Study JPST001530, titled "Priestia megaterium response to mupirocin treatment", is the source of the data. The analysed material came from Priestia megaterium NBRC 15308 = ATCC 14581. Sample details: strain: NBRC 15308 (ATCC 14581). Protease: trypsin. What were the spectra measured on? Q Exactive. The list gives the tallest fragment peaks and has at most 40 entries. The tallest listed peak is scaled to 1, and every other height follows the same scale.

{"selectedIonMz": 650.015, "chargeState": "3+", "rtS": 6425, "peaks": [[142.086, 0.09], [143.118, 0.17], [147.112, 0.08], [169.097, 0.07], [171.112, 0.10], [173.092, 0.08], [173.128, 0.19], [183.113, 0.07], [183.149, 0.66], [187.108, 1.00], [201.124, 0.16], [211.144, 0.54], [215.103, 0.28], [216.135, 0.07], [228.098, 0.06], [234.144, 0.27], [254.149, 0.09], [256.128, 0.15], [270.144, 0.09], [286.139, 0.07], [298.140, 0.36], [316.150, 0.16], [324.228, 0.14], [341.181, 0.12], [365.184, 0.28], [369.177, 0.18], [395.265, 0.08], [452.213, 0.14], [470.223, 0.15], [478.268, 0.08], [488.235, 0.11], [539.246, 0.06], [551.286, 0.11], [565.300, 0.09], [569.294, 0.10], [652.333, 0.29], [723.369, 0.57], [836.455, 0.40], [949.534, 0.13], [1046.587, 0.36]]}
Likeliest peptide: DVTATVDSIPLIASSIMSK, secure, 99%
Modified residues: none
Formula: C84H146N20O30S
Theoretical neutral mass: 1947.0234 Da
Bond coverage: 13 of 18
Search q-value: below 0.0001
Protein: Pyrimidine-nucleoside phosphorylase (pdp, A0A0B6ADV4)
Taxon: Priestia megaterium
Peak annotations:
y1: 147.112
int TA: 173.092
int VT-CO: 173.128
int VT-H2O: 183.113
int IP-CO: 183.149
a2: 187.108
int VT: 201.124
int IP: 211.144
b2: 215.103
y2-H2O: 216.135
y2: 234.144
b3-H2O: 298.140
b3: 316.150
int IPL: 324.228
y3: 365.184
b4-H2O: 369.177
int PLIA: 395.265
b5-H2O: 470.223
y4: 478.268
b5: 488.235
y5: 565.300
b6-H2O: 569.294
y6: 652.333
y7: 723.369
y8: 836.455
y9: 949.534
y10: 1046.587